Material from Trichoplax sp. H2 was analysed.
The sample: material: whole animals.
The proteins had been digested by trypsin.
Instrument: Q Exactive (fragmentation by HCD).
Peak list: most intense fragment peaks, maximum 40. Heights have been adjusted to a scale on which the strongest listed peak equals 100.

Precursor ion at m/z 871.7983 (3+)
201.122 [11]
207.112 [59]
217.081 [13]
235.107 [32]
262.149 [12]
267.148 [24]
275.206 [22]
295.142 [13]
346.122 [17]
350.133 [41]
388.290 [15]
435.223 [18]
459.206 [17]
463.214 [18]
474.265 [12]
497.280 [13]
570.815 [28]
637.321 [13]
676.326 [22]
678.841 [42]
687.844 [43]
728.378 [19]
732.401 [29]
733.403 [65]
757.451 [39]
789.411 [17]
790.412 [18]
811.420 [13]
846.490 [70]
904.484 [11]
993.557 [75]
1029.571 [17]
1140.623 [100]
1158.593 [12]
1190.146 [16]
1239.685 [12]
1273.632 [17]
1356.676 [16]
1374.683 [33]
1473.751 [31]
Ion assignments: 275.206 (y2); 388.290 (y3); 733.403 (y6); 846.490 (y7); 993.557 (y8); 497.280 (y8 2+); 1140.623 (y9); 570.815 (y9 2+); 1239.685 (y10); 728.378 (y12 2+); 1190.146 (y20 2+); 235.107 (b2); 350.133 (b3); 463.214 (b4); 732.401 (b6); 1029.571 (b9); 1273.632 (b11); 637.321 (b11 2+); 1374.683 (b12); 687.844 (b12 2+); 1473.751 (b13); 1356.676 (b12-H2O); 678.841 (b12-H2O 2+); 207.112 (a2); 435.223 (a4); 201.122 (internal SI); 217.081 (internal DT); 267.148 (internal FF-CO); 295.142 (internal FF); 346.122 (internal EDT); 459.206 (internal IEDT)
Leading candidate: YADIIRPSIEDTVFFLSEELKK (prob. 99%)
Chemical formula: C121H189N27O37 | Theoretical neutral mass: 2612.3738 Da | Error: -0.3 ppm | Bond coverage: 14 of 21 | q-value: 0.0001 | Protein: Adenylosuccinate synthetase (TRIADDRAFT_26635, B3S0D3) | Protein positions: 209-230 | Precursor neutral mass: 2612.373 Da